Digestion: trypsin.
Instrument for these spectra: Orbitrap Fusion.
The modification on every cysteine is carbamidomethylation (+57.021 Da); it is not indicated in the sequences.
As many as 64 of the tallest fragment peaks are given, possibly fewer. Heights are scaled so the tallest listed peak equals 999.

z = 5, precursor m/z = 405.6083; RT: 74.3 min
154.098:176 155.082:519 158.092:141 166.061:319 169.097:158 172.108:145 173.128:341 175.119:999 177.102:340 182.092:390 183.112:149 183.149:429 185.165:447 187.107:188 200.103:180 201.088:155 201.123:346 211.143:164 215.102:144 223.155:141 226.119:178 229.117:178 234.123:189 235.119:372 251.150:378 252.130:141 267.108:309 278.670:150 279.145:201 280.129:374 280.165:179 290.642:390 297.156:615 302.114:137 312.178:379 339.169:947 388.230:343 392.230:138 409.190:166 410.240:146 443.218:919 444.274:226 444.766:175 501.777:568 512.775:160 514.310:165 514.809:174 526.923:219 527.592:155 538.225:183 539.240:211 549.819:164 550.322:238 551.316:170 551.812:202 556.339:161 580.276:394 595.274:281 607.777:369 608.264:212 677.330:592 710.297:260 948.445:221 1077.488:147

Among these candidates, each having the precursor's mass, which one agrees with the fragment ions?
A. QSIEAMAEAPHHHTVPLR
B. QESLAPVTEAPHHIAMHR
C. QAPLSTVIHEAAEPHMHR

Answer: C
Count the b and y ions that match: 1 for A, 3 for B and 13 for C.

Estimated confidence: 99%
Fragment matches:
  158.09 y1-17
  169.10 int. AP
  172.11 a2
  173.13 int. LS-28
  175.12 y1
  182.09 b2-18
  183.11 int. LS-18
  183.15 int. PL-28
  200.10 b2
  201.09 int. EA
  201.12 int. LS
  211.14 int. PL
  223.16 int. IH-28
  235.12 int. PH
  251.15 int. IH
  267.11 int. HE
  279.15 b3-18
  280.13 b3-17
  290.64 y4^2
  297.16 b3
  312.18 y2
  339.17 y5^2
  392.23 b4-18
  410.24 b4
  443.22 y3
  580.28 y4
  607.78 y10^2
  677.33 y5
  948.45 y8
  1077.49 y9